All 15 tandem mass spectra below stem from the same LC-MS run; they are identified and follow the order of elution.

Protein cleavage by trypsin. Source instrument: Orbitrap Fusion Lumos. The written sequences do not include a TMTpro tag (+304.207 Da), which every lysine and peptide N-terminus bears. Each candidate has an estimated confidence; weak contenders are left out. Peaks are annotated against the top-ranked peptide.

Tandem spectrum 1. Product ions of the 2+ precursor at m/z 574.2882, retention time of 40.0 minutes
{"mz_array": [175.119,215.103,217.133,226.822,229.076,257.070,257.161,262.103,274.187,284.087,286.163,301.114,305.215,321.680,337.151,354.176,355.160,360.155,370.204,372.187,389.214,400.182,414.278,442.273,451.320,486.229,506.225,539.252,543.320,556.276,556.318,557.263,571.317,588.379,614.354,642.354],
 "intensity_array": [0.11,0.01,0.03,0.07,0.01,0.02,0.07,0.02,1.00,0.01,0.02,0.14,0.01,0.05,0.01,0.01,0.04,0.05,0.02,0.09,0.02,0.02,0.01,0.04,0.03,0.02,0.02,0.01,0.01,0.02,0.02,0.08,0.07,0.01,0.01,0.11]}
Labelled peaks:
| m/z | ion |
|---|---|
| 262.103 | y2 +DQ |
| 506.225 | y4 +PF |
| 442.273 | b1 +H |
| 571.317 | b2 +E |
| 642.354 | b3 +A |
| 370.204 | b4++ +P |
| 414.278 | a1 |
| 543.320 | a2 |
| 614.354 | a3 |
| 305.215 | whole tag |
Call: HEAPFDQ
Reliability: 90%

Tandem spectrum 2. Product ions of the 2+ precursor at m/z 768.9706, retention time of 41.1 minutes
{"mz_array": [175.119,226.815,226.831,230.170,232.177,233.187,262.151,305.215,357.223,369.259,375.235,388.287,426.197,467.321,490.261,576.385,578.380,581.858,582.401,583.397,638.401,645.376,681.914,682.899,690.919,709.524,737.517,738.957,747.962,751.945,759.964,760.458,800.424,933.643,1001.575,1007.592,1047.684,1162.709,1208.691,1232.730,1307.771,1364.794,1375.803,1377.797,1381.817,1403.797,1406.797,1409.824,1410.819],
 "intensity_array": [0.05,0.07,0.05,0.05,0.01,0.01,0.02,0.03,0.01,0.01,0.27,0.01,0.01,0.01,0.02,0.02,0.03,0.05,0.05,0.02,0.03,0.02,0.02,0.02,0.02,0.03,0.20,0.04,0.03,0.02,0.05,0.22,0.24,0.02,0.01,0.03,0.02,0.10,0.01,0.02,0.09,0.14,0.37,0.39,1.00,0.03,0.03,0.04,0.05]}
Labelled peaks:
| m/z | ion |
|---|---|
| 175.119 | y1 +R |
| 262.151 | y2 +S |
| 375.235 | y3 +L |
| 490.261 | y4 +D |
| 800.424 | y7 +PVN |
| 737.517 | b1 +K |
| 933.643 | b3 +PV |
| 1047.684 | b4 +N |
| 1162.709 | b5 +D |
| 581.858 | b5++ |
| 638.401 | b6++ +L |
| 681.914 | b7++ +S |
| 357.223 | y3-H2O |
| 709.524 | a1 |
| 759.964 | precursor-H2O++ |
| 760.458 | precursor-NH3++ |
| 426.197 | int(PVND) |
| 305.215 | whole tag |
Call: KPVNDLSR
Reliability: 99%

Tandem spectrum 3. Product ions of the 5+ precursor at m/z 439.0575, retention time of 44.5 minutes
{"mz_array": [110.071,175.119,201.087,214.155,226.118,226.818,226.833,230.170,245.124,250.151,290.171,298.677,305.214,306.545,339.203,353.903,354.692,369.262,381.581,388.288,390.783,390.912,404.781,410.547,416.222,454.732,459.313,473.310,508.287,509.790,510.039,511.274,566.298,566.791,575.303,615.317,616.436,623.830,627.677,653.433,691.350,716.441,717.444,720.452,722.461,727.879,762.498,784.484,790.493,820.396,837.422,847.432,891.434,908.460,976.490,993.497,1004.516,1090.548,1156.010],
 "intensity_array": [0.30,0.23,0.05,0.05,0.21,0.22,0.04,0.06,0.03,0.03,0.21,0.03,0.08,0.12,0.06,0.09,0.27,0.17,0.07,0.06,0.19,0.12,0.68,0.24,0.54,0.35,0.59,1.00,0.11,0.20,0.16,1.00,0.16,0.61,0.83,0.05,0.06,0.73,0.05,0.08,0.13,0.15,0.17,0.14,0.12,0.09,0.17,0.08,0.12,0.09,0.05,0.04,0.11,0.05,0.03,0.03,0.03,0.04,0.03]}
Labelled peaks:
| m/z | ion |
|---|---|
| 175.119 | y1 +R |
| 290.171 | y4++ +FTR |
| 354.692 | y5++ +E |
| 837.422 | y6 +E |
| 908.460 | y7 +A |
| 454.732 | y7++ |
| 511.274 | y8++ +L |
| 575.303 | y9++ +Q |
| 623.830 | y10++ +P |
| 416.222 | y10+++ |
| 727.879 | y12++ +AH |
| 369.262 | b1++ +K |
| 404.781 | b2++ +A |
| 473.310 | b3++ +H |
| 390.912 | b5+++ +PQ |
| 691.350 | y5-NH3 |
| 820.396 | y6-NH3 |
| 891.434 | y7-NH3 |
| 1004.516 | y8-NH3 |
| 566.298 | y9-H2O++ |
| 566.791 | y9-NH3++ |
| 615.317 | y10-NH3++ |
| 201.087 | int(AE) |
| 226.118 | int(PQ) |
| 339.203 | int(PQL) |
| 110.071 | immonium H |
| 305.214 | whole tag |
Call: KAHPQLAEEFTRR
Reliability: 99%

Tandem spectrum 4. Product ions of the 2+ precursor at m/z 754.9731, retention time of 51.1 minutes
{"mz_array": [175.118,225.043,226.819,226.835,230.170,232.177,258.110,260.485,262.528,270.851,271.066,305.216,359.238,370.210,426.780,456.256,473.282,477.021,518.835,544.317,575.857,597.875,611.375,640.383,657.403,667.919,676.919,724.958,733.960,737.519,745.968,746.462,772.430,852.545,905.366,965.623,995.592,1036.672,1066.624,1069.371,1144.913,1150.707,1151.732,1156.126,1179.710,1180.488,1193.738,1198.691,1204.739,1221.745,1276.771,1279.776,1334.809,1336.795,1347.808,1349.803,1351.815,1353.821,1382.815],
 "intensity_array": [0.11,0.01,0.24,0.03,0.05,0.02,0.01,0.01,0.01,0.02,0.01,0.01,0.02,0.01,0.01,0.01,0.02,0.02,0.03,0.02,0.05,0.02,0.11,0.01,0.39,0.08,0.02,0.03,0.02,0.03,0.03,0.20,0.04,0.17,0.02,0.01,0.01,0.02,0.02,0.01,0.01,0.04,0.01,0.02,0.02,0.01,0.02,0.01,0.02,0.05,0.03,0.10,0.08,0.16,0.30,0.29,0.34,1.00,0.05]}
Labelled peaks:
| m/z | ion |
|---|---|
| 175.118 | y1 +R |
| 359.238 | y3 +AI |
| 473.282 | y4 +N |
| 544.317 | y5 +A |
| 657.403 | y6 +L |
| 772.430 | y7 +D |
| 737.519 | b1 +K |
| 852.545 | b2 +D |
| 965.623 | b3 +L |
| 1036.672 | b4 +A |
| 518.835 | b4++ |
| 1150.707 | b5 +N |
| 575.857 | b5++ |
| 1221.745 | b6 +A |
| 611.375 | b6++ |
| 667.919 | b7++ +I |
| 456.256 | y4-NH3 |
| 640.383 | y6-NH3 |
| 745.968 | precursor-H2O++ |
| 746.462 | precursor-NH3++ |
| 370.210 | int(LANA) |
| 305.216 | whole tag |
Call: KDLANAIR
Reliability: 99%

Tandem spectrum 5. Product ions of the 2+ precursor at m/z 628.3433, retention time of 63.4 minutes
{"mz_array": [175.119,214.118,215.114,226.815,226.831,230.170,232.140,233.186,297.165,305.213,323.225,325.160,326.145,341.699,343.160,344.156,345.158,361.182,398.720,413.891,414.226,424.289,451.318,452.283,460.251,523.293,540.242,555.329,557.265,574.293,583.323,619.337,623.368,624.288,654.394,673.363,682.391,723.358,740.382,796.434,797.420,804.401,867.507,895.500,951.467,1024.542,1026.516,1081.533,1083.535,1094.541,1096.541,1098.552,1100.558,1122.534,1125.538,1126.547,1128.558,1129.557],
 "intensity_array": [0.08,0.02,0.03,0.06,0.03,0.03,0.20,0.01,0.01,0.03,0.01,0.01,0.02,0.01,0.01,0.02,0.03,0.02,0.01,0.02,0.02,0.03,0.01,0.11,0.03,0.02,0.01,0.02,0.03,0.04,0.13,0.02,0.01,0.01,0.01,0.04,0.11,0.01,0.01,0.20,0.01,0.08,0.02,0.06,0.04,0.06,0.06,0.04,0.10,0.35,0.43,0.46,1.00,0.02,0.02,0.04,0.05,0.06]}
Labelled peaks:
| m/z | ion |
|---|---|
| 175.119 | y1 +R |
| 232.140 | y2 +G |
| 361.182 | y3 +E |
| 460.251 | y4 +V |
| 574.293 | y5 +N |
| 673.363 | y6 +V |
| 804.401 | y7 +M |
| 452.283 | b1 +F |
| 583.323 | b2 +M |
| 682.391 | b3 +V |
| 796.434 | b4 +N |
| 895.500 | b5 +V |
| 1024.542 | b6 +E |
| 215.114 | y2-NH3 |
| 344.156 | y3-NH3 |
| 557.265 | y5-NH3 |
| 424.289 | a1 |
| 555.329 | a2 |
| 654.394 | a3 |
| 867.507 | a5 |
| 619.337 | precursor-H2O++ |
| 343.160 | int(NVE) |
| 345.158 | int(MVN) |
| 305.213 | whole tag |
Call: FMVNVEGR
Reliability: 99%

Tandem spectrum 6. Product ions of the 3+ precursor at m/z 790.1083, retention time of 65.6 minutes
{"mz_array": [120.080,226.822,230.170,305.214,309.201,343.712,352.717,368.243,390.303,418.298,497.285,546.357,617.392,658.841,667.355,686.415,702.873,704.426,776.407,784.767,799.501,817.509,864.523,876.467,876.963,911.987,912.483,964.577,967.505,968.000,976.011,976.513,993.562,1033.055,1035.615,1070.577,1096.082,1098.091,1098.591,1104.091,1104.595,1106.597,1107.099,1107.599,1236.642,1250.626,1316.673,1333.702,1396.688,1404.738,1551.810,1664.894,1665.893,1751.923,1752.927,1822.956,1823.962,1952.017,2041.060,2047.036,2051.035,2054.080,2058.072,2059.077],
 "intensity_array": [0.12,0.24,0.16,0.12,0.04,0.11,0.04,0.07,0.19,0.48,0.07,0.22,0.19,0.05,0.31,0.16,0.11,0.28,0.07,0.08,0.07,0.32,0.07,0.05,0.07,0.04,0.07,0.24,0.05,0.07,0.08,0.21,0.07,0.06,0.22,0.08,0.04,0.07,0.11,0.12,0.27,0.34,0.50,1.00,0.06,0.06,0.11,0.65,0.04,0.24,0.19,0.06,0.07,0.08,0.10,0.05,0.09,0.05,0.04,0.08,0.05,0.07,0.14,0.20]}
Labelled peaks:
| m/z | ion |
|---|---|
| 368.243 | y3++ +KQR |
| 864.523 | y4 +E |
| 993.562 | y5 +E |
| 497.285 | y5++ |
| 1236.642 | y7 +NE |
| 1333.702 | y8 +P |
| 667.355 | y8++ |
| 1404.738 | y9 +A |
| 702.873 | y9++ |
| 1551.810 | y10 +F |
| 776.407 | y10++ |
| 1664.894 | y11 +L |
| 1751.923 | y12 +S |
| 876.467 | y12++ |
| 1822.956 | y13 +A |
| 911.987 | y13++ |
| 976.011 | y14++ +Q |
| 418.298 | b1 +I |
| 546.357 | b2 +Q |
| 617.392 | b3 +A |
| 704.426 | b4 +S |
| 817.509 | b5 +L |
| 964.577 | b6 +F |
| 1035.615 | b7 +A |
| 1104.595 | y6-H2O |
| 1316.673 | y8-NH3 |
| 658.841 | y8-NH3++ |
| 967.505 | y14-NH3++ |
| 686.415 | b4-H2O |
| 799.501 | b5-H2O |
| 390.303 | a1 |
| 120.080 | immonium F |
| 305.214 | whole tag |
| 876.963 | y12++ M+1 |
| 912.483 | y13++ M+1 |
| 968.000 | y14-NH3++ M+1 |
| 1665.893 | y11 M+1 |
| 1752.927 | y12 M+1 |
| 1823.962 | y13 M+1 |
Call: IQASLFAPNEEEKQR
Reliability: 99%

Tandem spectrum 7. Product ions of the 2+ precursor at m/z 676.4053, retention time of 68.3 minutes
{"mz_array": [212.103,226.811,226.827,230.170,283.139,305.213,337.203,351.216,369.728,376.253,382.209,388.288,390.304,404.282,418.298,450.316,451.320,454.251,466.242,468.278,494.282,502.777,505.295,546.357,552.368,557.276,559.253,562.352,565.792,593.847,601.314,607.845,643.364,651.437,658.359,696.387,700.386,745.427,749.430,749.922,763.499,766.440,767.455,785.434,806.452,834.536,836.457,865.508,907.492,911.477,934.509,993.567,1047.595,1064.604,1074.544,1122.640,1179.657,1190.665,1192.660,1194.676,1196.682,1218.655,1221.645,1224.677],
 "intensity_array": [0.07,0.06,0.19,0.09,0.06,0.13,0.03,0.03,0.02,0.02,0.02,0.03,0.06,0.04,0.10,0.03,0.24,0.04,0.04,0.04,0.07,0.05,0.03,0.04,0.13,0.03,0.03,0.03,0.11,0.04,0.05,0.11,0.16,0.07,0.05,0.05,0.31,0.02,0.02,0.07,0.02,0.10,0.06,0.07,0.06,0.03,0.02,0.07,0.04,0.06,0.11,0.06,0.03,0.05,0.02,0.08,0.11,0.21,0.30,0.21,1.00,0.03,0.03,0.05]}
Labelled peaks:
| m/z | ion |
|---|---|
| 749.430 | y6 |
| 806.452 | y7 +G |
| 934.509 | y8 +Q |
| 418.298 | b1 +L |
| 546.357 | b2 +Q |
| 766.440 | b4 +GY |
| 865.508 | b5 +V |
| 993.567 | b6 +Q |
| 1064.604 | b7 +A |
| 390.304 | a1 |
| 305.213 | whole tag |
Call: LQGYVQALR
Reliability: 90%

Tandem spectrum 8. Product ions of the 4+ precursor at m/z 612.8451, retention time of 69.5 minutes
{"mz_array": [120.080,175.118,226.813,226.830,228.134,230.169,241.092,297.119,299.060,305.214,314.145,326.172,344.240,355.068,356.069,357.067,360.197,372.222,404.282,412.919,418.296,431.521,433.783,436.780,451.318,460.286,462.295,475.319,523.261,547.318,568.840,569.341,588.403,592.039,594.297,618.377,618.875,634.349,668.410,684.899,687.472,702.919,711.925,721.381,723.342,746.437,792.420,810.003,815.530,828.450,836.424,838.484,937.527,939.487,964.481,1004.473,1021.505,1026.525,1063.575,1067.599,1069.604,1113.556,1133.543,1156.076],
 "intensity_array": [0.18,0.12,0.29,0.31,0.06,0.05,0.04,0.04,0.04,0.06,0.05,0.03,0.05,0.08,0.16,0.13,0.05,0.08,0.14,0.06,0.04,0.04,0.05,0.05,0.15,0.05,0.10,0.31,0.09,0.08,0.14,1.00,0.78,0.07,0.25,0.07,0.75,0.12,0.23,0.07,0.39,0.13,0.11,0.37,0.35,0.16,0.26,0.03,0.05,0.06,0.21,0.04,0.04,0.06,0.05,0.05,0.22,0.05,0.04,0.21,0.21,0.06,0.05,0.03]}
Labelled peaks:
| m/z | ion |
|---|---|
| 175.118 | y1 +R |
| 460.286 | y4 +TLA |
| 547.318 | y5 +S |
| 634.349 | y6 +S |
| 721.381 | y7 +S |
| 792.420 | y8 +A |
| 939.487 | y9 +F |
| 1026.525 | y10 +S |
| 1113.556 | y11 +S |
| 433.783 | b2++ +EK |
| 462.295 | b3++ +G |
| 569.341 | b5++ +VD |
| 618.875 | b6++ +V |
| 668.410 | b7++ +V |
| 711.925 | b8++ +S |
| 702.919 | b8-H2O++ |
| 746.437 | b9-H2O++ |
| 120.080 | immonium F |
| 305.214 | whole tag |
Call: EKGVDVVSSFASSSTLAR
Reliability: 99%
Probable co-eluting peptide: VALVQGQLEAYNAR, charge 3, m/z 612.68; its peaks: y3 360.197, b2 475.319, y4 523.261, b3 588.403, y5 594.297, b4 687.472, y6 723.342, b5 815.530, y7 836.424, y8 964.481, y9 1021.505

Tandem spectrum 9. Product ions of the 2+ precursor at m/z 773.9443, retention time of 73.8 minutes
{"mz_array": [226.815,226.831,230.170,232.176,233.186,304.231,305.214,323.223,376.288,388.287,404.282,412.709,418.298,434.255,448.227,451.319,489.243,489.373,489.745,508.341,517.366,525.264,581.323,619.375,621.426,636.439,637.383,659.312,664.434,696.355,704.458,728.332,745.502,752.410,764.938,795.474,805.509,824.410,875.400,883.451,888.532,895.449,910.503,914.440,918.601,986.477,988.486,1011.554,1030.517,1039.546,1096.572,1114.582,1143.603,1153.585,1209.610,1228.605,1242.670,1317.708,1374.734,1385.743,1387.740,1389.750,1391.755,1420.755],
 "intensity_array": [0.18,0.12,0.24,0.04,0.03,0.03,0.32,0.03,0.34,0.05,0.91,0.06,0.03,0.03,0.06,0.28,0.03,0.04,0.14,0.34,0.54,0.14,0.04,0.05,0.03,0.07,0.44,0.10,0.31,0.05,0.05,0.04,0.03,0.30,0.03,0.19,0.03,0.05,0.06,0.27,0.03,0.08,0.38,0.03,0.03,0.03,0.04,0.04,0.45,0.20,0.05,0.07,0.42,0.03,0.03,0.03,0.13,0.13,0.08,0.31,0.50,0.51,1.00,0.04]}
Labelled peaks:
| m/z | ion |
|---|---|
| 451.319 | y1 +K |
| 508.341 | y2 +G |
| 637.383 | y3 +E |
| 752.410 | y4 +D |
| 883.451 | y5 +M |
| 1030.517 | y6 +F |
| 1143.603 | y7 +I |
| 404.282 | b1 +V |
| 517.366 | b2 +I |
| 664.434 | b3 +F |
| 795.474 | b4 +M |
| 910.503 | b5 +D |
| 1039.546 | b6 +E |
| 1096.572 | b7 +G |
| 619.375 | y3-H2O |
| 376.288 | a1 |
| 489.373 | a2 |
| 636.439 | a3 |
| 1011.554 | a6 |
| 764.938 | precursor-H2O++ |
| 305.214 | whole tag |
Call: VIFMDEGK
Reliability: 99%

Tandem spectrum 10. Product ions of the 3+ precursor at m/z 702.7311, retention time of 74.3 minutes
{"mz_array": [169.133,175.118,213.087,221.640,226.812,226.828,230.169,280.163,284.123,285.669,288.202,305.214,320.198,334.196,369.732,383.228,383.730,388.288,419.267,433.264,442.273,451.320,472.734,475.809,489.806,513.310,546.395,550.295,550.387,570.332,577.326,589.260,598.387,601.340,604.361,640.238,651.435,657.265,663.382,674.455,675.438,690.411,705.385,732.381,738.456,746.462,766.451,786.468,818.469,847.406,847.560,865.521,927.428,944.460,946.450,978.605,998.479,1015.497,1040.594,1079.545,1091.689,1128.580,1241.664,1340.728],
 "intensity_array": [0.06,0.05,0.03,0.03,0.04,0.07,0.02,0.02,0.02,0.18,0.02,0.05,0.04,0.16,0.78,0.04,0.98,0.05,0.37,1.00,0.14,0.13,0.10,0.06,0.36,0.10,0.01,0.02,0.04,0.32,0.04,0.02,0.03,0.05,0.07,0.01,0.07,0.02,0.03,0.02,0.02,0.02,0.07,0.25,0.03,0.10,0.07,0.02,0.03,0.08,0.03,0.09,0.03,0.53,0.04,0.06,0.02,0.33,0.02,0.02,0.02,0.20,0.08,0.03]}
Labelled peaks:
| m/z | ion |
|---|---|
| 175.118 | y1 +R |
| 288.202 | y2 +L |
| 601.340 | y5 +QNA |
| 732.381 | y6 +M |
| 847.406 | y7 +D |
| 944.460 | y8 +P |
| 472.734 | y8++ |
| 1015.497 | y9 +A |
| 1128.580 | y10 +I |
| 1241.664 | y11 +L |
| 1340.728 | y12 +V |
| 442.273 | b1 +H |
| 221.640 | b1++ |
| 513.310 | b2 +A |
| 570.332 | b3 +G |
| 285.669 | b3++ |
| 334.196 | b4++ +P |
| 766.451 | b5 +V |
| 383.730 | b5++ |
| 865.521 | b6 +V |
| 433.264 | b6++ |
| 978.605 | b7 +L |
| 489.806 | b7++ |
| 1091.689 | b8 +I |
| 927.428 | y8-NH3 |
| 998.479 | y9-NH3 |
| 738.456 | a5 |
| 213.087 | int(PD) |
| 284.123 | int(APD) |
| 657.265 | int(PDMQNA) |
| 305.214 | whole tag |
Call: HAGPVVLIAPDMQNALR
Reliability: 99%
Probable co-eluting peptide: GSQQLQLKPGESAFIAANESPVTVK, charge 5, m/z 703.20; its peaks: y1 451.320, y2 550.387, b3 577.326, y3 651.435, b4 705.385, b5 818.469, y5 847.560

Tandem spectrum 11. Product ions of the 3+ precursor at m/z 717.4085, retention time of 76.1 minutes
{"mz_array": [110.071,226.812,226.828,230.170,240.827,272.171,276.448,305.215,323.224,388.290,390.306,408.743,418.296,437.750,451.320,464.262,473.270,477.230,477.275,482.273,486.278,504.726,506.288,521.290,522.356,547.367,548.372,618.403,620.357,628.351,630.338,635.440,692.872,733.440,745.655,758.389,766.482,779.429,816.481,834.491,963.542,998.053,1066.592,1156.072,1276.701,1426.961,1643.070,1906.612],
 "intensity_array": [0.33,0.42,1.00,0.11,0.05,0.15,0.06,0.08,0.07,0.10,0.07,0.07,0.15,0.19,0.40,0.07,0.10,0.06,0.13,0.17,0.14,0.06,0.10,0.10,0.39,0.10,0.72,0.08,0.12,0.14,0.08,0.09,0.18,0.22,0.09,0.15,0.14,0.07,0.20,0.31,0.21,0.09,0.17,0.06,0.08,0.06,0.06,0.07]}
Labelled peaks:
| m/z | ion |
|---|---|
| 451.320 | y1 +K |
| 522.356 | y2 +A |
| 635.440 | y3 +L |
| 766.482 | y4 +M |
| 1066.592 | y7 +GNE |
| 521.290 | b2 +SE |
| 620.357 | b3 +V |
| 733.440 | b4 +L |
| 834.491 | b5 +T |
| 486.278 | b6++ +H |
| 628.351 | b9++ +IGN |
| 692.872 | b10++ +E |
| 758.389 | b11++ +M |
| 816.481 | b5-H2O |
| 477.275 | b6-H2O++ |
| 110.071 | immonium H |
| 305.215 | whole tag |
Call: SEVLTHIGNEMLAK
Reliability: 99%

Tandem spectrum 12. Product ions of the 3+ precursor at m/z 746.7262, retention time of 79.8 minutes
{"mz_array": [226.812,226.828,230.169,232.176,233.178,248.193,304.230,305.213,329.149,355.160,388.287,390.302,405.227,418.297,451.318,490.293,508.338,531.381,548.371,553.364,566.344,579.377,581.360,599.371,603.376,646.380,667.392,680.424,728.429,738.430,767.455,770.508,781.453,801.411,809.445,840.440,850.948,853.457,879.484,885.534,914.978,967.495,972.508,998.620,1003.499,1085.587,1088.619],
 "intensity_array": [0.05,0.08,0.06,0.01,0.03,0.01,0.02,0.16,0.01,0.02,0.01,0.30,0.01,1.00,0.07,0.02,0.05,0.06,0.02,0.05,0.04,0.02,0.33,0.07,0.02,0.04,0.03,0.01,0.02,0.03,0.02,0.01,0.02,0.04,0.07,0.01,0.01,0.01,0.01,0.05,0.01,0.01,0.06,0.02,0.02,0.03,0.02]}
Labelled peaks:
| m/z | ion |
|---|---|
| 451.318 | y1 +K |
| 566.344 | y2 +D |
| 667.392 | y3 +T |
| 738.430 | y4 +A |
| 853.457 | y5 +D |
| 967.495 | y6 +N |
| 646.380 | b5 |
| 809.445 | b6 +Y |
| 972.508 | b7 +Y |
| 1085.587 | b8 +L |
| 781.453 | a6 |
| 305.213 | whole tag |
Call: GLGGGYYLWNDATDK
Reliability: 90%

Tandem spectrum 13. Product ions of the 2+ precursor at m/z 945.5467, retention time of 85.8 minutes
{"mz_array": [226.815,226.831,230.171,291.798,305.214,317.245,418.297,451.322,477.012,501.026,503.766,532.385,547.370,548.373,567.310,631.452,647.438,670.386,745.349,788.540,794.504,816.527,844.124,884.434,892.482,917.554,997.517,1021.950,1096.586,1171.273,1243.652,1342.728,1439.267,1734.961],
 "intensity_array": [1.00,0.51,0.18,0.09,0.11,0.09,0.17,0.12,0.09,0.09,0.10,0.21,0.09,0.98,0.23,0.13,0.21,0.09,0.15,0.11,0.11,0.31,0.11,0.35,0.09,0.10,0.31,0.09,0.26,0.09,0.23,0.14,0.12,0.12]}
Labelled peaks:
| m/z | ion |
|---|---|
| 451.322 | y1 +K |
| 548.373 | y2 +P |
| 647.438 | y3 +V |
| 794.504 | y4 +F |
| 567.310 | b2 +FD |
| 884.434 | b5 +TTD |
| 997.517 | b6 +L |
| 1096.586 | b7 +V |
| 1243.652 | b8 +F |
| 1342.728 | b9 +V |
| 305.214 | whole tag |
Call: FDTTDLVFVPK
Reliability: 99%

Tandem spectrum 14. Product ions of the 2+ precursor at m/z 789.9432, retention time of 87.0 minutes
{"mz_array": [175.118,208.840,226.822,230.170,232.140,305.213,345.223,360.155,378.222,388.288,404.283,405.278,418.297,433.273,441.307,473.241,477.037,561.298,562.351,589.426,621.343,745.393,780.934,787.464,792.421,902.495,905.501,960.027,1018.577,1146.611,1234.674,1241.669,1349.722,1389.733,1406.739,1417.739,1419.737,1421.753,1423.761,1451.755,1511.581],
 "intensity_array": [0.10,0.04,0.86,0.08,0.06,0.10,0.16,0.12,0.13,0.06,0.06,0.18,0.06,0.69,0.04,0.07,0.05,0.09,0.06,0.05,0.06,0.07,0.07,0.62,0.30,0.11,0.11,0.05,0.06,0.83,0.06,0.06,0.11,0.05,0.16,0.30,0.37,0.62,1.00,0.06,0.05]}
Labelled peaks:
| m/z | ion |
|---|---|
| 175.118 | y1 +R |
| 232.140 | y2 +G |
| 345.223 | y3 +I |
| 561.298 | y5 +SE |
| 787.464 | y7 +LL |
| 902.495 | y8 +D |
| 1146.611 | y10 +PF |
| 433.273 | b1 +Q |
| 792.421 | b4 +PFD |
| 905.501 | b5 +L |
| 1018.577 | b6 +L |
| 1234.674 | b8 +SE |
| 405.278 | a1 |
| 780.934 | precursor-H2O++ |
| 360.155 | int(PFD) |
| 473.241 | int(PFDL) |
| 305.213 | whole tag |
Call: QPFDLLSEIGR
Reliability: 99%

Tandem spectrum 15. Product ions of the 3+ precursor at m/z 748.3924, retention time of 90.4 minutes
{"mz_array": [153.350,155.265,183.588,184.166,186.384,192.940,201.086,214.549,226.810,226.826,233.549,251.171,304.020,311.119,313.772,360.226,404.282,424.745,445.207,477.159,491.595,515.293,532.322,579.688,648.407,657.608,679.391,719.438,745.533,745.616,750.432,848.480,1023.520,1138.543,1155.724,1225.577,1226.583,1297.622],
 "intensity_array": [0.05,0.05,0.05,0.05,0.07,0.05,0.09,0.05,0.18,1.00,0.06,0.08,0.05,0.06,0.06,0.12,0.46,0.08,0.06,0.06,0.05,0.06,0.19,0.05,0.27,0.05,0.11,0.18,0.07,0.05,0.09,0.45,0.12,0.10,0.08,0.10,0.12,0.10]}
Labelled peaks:
| m/z | ion |
|---|---|
| 532.322 | y4 |
| 679.391 | y5 +F |
| 750.432 | y6 +A |
| 1023.520 | y9 +GSE |
| 1138.543 | y10 +D |
| 1225.577 | y11 +S |
| 404.282 | b1 +V |
| 648.407 | b3 +PF |
| 719.438 | b4 +A |
| 848.480 | b5 +E |
| 515.293 | y4-NH3 |
| 201.086 | int(AE) |
| 445.207 | int(PFAE) |
| 1226.583 | y11 M+1 |
Call: VPFAEVASDGSEAFPFLR
Reliability: 99%